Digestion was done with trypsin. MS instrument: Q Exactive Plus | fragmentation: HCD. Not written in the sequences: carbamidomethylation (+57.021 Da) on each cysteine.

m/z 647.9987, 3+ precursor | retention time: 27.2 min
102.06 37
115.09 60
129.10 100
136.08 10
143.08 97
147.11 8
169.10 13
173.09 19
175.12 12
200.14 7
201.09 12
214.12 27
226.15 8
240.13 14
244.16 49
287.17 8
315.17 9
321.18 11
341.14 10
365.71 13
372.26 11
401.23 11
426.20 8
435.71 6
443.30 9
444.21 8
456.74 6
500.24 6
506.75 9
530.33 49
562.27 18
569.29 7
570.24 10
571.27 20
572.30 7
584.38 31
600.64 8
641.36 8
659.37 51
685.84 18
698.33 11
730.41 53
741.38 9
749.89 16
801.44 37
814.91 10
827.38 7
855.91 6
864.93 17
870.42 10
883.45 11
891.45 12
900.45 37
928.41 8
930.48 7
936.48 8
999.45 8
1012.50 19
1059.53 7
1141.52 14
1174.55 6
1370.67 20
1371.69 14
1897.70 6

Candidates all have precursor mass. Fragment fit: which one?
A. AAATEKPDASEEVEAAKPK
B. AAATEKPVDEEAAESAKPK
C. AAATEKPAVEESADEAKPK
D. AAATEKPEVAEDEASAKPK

B, which is AAATEKPVDEEAAESAKPK.

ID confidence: 99%
Peak labels: 147.11 y1, 244.16 y2, 372.26 y3, 443.30 y4, 530.33 y5, 659.37 y6, 730.41 y7, 365.71 y7^2, 801.44 y8, 401.23 y8^2, 930.48 y9, 1059.53 y10, 1174.55 y11, 1370.67 y13, 685.84 y13^2, 749.89 y14^2, 864.93 y16^2, 900.45 y17^2, 600.64 y17^3, 143.08 b2, 214.12 b3, 315.17 b4, 444.21 b5, 572.30 b6, 883.45 b9, 1012.50 b10, 506.75 b10^2, 571.27 b11^2, 129.10 y1-H2O, 226.15 y2-H2O, 641.36 y6-H2O, 321.18 y6-H2O^2, 456.74 y9-H2O^2, 741.38 y14-NH3^2, 891.45 y17-H2O^2, 426.20 b5-H2O, 562.27 b11-H2O^2, 115.09 a2, 287.17 a4, 173.09 internal AT, 200.14 internal AK, 201.09 internal EA, 570.24 internal PVDEE, 102.06 imm E